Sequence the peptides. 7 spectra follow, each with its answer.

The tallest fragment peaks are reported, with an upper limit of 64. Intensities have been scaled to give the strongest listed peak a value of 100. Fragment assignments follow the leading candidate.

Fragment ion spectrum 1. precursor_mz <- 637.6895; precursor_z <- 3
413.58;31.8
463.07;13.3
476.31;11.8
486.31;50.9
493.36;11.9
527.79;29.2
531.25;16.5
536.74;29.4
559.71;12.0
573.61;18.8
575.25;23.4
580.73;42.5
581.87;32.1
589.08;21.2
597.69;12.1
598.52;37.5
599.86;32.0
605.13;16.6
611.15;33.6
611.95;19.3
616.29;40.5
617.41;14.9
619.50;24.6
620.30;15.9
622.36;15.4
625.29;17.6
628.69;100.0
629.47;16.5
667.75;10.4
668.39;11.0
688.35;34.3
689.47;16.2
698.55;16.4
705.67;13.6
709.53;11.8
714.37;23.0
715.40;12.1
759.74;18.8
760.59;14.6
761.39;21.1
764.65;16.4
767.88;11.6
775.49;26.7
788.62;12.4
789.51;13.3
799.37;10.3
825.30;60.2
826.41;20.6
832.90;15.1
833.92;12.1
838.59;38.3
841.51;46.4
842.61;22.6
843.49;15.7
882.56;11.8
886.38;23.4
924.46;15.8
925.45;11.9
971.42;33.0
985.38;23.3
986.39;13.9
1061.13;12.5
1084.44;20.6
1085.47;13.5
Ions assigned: 575.25 is y6; 688.35 is y7 +I; 825.30 is y8 +H; 924.46 is y9 +V; 598.52 is y12(2+) +TAV; 714.37 is b6; 886.38 is b8 +TA; 985.38 is b9 +V; 493.36 is b9(2+); 1084.44 is b10 +V; 611.15 is b11(2+) +H; 667.75 is b12(2+) +I; 838.59 is b16(2+); 689.47 is y7 13C; 715.40 is b6 13C; 826.41 is y8 13C; 925.45 is y9 13C; 986.39 is b9 13C; 1085.47 is b10 13C
Leading candidate: VRELTDTAVVHINAGVSK at M+2
Assignment confidence: near certain, 98%
Modifications: none
Share of listed intensity explained: 31%
Source protein: Reticulon-like protein (BEMITA_LOCUS5823, A0A9P0A5B2)
Protein positions: 28-45
Measured neutral mass: 1910.047 Da (M+2 peak)

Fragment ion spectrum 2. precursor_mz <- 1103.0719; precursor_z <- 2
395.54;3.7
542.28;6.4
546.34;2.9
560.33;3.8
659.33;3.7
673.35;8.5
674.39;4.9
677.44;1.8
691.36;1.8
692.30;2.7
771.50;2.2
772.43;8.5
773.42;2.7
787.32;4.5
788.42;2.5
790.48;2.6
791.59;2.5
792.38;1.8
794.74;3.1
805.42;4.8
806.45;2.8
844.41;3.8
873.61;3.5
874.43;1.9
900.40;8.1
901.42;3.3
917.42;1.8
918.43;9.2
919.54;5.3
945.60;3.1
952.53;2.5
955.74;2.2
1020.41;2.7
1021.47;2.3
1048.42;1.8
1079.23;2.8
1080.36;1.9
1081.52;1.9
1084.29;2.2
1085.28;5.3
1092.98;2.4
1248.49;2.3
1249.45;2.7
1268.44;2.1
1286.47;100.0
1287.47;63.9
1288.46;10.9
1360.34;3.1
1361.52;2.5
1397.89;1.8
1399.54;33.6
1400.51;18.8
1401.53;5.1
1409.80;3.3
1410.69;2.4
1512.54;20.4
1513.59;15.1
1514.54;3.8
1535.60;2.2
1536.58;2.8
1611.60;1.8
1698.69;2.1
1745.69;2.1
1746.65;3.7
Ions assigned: 844.41 is y7; 945.60 is y8 +T; 1286.47 is y11 +PED; 1399.54 is y12 +L; 1512.54 is y13 +I; 1698.69 is y15 +SV; 692.30 is b6; 805.42 is b7 +I; 918.43 is b8 +L; 1268.44 is y11-H2O; 787.32 is b7-H2O; 900.40 is b8-H2O; 919.54 is b8 13C; 1287.47 is y11 13C; 1400.51 is y12 13C; 1513.59 is y13 13C
Leading candidate: FMVQSVILPEDTPVESVWK at M+1
Assignment confidence: very likely, 90%
Modifications: none
Share of listed intensity explained: 66%
Source protein: MSP domain-containing protein (BEMITA_LOCUS4501, A0A9P0CCB3)
Protein positions: 92-110
Measured neutral mass: 2204.129 Da (M+1 peak)

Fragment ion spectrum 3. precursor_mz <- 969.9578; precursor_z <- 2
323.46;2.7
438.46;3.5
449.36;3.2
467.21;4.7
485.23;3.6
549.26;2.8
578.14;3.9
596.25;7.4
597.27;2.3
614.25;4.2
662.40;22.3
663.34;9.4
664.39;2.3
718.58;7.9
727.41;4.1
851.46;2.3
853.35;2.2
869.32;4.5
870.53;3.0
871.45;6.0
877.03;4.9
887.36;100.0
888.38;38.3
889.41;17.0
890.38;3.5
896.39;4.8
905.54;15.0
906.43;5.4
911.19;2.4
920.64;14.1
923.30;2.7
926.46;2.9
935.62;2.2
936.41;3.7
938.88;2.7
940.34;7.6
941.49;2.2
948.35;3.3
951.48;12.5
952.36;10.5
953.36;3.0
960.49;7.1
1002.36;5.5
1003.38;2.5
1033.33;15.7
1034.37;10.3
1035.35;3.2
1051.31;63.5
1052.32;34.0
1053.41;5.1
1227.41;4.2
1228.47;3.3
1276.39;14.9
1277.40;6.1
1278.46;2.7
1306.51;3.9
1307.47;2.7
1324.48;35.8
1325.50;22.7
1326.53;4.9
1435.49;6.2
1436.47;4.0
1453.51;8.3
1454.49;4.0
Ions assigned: 662.40 is y6; 887.36 is y8 +PQ; 1002.36 is y9 +D; 1227.41 is y11 +PK; 1324.48 is y12 +P; 1453.51 is y13 +E; 727.41 is y13(2+); 905.54 is y17(2+); 485.23 is b6; 936.41 is b10; 1051.31 is b11 +D; 1276.39 is b13 +PQ; 869.32 is y8-H2O; 1306.51 is y12-H2O; 1435.49 is y13-H2O; 467.21 is b6-H2O; 596.25 is b7-H2O; 1033.33 is b11-H2O; 960.49 is precursor-H2O(2+); 597.27 is b7-H2O 13C; 663.34 is y6 13C; 888.38 is y8 13C; 1003.38 is y9 13C; 1052.32 is b11 13C; 1228.47 is y11 13C; 1277.40 is b13 13C; 1325.50 is y12 13C; 1454.49 is y13 13C
Leading candidate: GAGPSDEPPKDPQPSTTEK at M+1
Assignment confidence: near certain, 99%
Modifications: none
Share of listed intensity explained: 72%
Source protein: Proteasome subunit alpha type (BEMITA_LOCUS12030, A0A9P0F5X3)
Protein positions: 243-261
Measured neutral mass: 1937.901 Da (M+1 peak)

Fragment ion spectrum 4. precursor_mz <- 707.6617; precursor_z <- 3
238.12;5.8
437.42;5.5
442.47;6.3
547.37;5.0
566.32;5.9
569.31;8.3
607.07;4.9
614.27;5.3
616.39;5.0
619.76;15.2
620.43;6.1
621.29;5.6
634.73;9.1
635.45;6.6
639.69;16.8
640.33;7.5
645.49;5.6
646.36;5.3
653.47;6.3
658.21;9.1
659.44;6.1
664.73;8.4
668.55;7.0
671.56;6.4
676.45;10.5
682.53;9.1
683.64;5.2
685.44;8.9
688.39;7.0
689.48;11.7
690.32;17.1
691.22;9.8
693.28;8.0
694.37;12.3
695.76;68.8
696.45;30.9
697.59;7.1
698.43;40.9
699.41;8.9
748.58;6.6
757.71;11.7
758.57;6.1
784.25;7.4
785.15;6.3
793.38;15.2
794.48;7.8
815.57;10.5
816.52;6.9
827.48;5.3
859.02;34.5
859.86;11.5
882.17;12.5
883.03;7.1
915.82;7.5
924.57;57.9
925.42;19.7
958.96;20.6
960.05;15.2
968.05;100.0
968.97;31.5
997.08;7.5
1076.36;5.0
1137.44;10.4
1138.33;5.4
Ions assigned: 658.21 is y6; 676.45 is y13(2+); 757.71 is y14(2+) +Y; 815.57 is y15(2+) +D; 859.02 is y16(2+) +S; 924.57 is y17(2+) +M; 968.05 is y18(2+) +S; 882.17 is b8; 640.33 is y6-H2O; 958.96 is y18-H2O(2+); 619.76 is y12(2+) or b12(2+); 883.03 is b8 13C
Leading candidate: GQSMSDYIGVQAPQGTGMHR at M+1
Assignment confidence: very likely, 90%
Modifications: none
Share of listed intensity explained: 35%
Source protein: Phosphatidylethanolamine-binding protein (BEMITA_LOCUS6506, A0A9P0ABU5)
Protein positions: 147-166
Measured neutral mass: 2119.963 Da (M+1 peak)

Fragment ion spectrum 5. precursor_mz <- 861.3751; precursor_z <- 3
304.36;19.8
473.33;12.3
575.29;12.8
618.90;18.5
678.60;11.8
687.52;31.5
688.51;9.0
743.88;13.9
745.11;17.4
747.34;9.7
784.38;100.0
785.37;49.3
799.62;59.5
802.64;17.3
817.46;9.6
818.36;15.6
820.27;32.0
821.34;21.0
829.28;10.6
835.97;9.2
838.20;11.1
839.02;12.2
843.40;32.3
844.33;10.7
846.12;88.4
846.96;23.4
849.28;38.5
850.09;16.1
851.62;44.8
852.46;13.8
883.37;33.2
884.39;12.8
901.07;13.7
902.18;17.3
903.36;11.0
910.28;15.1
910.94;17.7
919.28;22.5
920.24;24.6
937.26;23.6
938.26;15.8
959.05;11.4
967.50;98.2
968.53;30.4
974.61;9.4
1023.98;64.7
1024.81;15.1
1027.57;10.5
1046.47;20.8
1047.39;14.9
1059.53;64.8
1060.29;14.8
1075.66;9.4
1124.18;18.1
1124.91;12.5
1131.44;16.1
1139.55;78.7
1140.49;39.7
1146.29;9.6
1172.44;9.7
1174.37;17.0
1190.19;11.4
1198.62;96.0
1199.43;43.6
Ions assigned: 304.36 is y2 +ER; 747.34 is y6; 818.36 is y7 +A; 1139.55 is y10 +LAH; 618.90 is y11(2+) +P; 687.52 is y12(2+) +H; 802.64 is y14(2+) +DD; 846.12 is y15(2+) +S; 910.28 is y16(2+) +E; 967.50 is y17(2+) +N; 1023.98 is y18(2+) +L; 1059.53 is y19(2+) +A; 1124.18 is y20(2+) +E; 1198.62 is y21(2+) +C(+45.99); 799.62 is y21(3+); 974.61 is b18(2+); 745.11 is y13(2+) or b7-NH3; 1140.49 is y10 13C
Leading candidate: GQC(+45.99)EALNESDDHPLAHALTNDER at M+1
Assignment confidence: near certain, 99%
Modifications: methylthio (MMTS) blocking on C3
Share of listed intensity explained: 45%
Source protein: Thioredoxin-like protein 1 (BEMITA_LOCUS10328, A0A9P0AJC2)
Protein positions: 131-153
Measured neutral mass: 2581.103 Da (M+1 peak)

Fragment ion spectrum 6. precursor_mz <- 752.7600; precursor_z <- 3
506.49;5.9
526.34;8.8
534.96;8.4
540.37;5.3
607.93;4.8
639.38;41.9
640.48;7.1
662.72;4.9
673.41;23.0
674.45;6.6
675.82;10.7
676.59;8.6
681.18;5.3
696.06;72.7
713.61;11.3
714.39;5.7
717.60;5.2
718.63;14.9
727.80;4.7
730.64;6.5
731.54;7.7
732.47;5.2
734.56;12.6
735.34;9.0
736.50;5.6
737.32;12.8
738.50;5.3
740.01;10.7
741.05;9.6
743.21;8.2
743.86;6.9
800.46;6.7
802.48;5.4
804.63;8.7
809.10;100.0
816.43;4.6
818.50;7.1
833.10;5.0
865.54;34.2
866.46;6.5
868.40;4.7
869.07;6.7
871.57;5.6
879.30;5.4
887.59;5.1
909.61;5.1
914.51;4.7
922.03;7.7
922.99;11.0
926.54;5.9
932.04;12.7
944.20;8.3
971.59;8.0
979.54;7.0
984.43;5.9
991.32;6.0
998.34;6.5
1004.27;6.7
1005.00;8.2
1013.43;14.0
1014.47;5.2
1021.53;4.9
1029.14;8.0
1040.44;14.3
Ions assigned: 673.41 is y6; 914.51 is y8 +LQ; 534.96 is y10(2+) +GP; 696.06 is y13(2+) +PPQ; 809.10 is y15(2+) +PE; 922.99 is y17(2+) +DI; 1029.14 is y19(2+) +VL; 526.34 is b5; 639.38 is b6 +I; 1005.00 is b19(2+); 865.54 is b8 or y16(2+); 640.48 is b6 13C; 674.45 is y6 13C
Leading candidate: VVVLDIPEPPQGPLQPTNITK at M+1
Assignment confidence: near certain, 98%
Modifications: none
Share of listed intensity explained: 47%
Source protein: non-specific serine/threonine protein kinase (BEMITA_LOCUS13833, A0A9P0AP93)
Protein positions: 5066-5086
Measured neutral mass: 2255.258 Da (M+1 peak)

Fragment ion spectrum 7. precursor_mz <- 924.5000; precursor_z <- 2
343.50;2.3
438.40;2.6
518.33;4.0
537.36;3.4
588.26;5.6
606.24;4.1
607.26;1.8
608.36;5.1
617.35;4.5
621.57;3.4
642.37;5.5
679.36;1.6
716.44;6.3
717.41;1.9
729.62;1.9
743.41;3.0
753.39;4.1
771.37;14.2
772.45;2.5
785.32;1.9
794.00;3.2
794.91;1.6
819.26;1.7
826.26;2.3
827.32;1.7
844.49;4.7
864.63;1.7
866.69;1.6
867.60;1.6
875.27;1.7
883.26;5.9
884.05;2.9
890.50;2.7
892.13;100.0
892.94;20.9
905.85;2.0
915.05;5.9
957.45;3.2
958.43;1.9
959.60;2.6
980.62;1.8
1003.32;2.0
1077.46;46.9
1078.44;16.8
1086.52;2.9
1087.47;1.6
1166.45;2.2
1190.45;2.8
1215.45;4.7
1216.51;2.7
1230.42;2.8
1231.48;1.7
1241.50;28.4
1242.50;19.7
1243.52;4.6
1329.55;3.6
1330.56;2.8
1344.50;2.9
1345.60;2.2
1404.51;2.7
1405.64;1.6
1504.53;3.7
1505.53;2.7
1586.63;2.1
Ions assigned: 518.33 is y5; 617.35 is y6 +V; 716.44 is y7 +V; 844.49 is y8 +K; 957.45 is y9 +L; 1086.52 is y10 +E; 608.36 is y11(2+) +E; 794.00 is y14(2+) +ELE; 890.50 is b7; 1230.42 is b10 +LKV; 1329.55 is b11 +V; 743.41 is b6-H2O; 915.05 is precursor-H2O(2+); 717.41 is y7 13C; 958.43 is y9 13C; 1087.47 is y10 13C; 1231.48 is b10 13C; 1330.56 is b11 13C
Leading candidate: IM(+15.99)ELEEELKVVGNSLK at M+1
Assignment confidence: very likely, 90%
Modifications: oxidation on M2
Share of listed intensity explained: 15%
Measured neutral mass: 1846.985 Da (M+1 peak)

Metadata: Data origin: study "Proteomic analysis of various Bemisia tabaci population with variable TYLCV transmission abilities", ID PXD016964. The sample comes from Bemisia tabaci. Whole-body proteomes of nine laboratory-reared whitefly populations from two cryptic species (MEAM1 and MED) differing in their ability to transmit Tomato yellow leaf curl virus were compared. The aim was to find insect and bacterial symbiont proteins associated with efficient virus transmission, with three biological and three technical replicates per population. The sample: material: whole adult insects; medium: cotton seedlings. The sample was digested using trypsin. The mass spectrometer was LTQ Orbitrap Velos. Fragment masses are of low resolution, good to about 0.5 m/z.